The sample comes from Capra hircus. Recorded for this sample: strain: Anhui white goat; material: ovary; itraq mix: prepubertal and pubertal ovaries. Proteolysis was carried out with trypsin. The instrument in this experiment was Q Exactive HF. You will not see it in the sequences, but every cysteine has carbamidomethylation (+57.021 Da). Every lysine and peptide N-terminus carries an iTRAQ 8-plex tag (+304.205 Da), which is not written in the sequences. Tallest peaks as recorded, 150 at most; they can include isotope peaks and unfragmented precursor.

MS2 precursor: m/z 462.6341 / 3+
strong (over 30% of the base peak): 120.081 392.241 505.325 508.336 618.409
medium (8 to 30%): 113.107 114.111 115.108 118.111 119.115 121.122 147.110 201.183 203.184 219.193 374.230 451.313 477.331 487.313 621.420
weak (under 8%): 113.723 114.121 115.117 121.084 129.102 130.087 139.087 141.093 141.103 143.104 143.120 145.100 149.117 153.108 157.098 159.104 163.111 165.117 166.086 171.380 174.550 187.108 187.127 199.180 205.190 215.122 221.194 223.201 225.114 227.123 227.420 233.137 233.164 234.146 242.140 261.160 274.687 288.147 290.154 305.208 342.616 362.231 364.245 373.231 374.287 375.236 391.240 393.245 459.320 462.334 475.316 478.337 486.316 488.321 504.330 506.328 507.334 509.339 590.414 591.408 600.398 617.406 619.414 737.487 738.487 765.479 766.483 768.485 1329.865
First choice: SILFLGK, 50%; alternatively SIIFLGK, 50%
What each peak is for the first candidate: 451.313 y1, 508.336 y2, 621.420 y3, 768.485 y4, 392.241 b1, 505.325 b2, 618.409 b3, 765.479 b4, 487.313 b2-H2O, 600.398 b3-H2O, 364.245 a1, 477.331 a2, 590.414 a3, 233.164 int LF-CO, 261.160 int LF, 305.208 whole tag, 113.107 tag reporter, 114.111 tag reporter, 114.121 tag reporter, 115.108 tag reporter, 115.117 tag reporter, 118.111 tag reporter, 119.115 tag reporter, 121.122 tag reporter, 393.245 b1 iso1, 478.337 a2 iso1, 488.321 b2-H2O iso1, 506.328 b2 iso1, 507.334 b2 iso2, 509.339 y2 iso1, 619.414 b3 iso1, 766.483 b4 iso1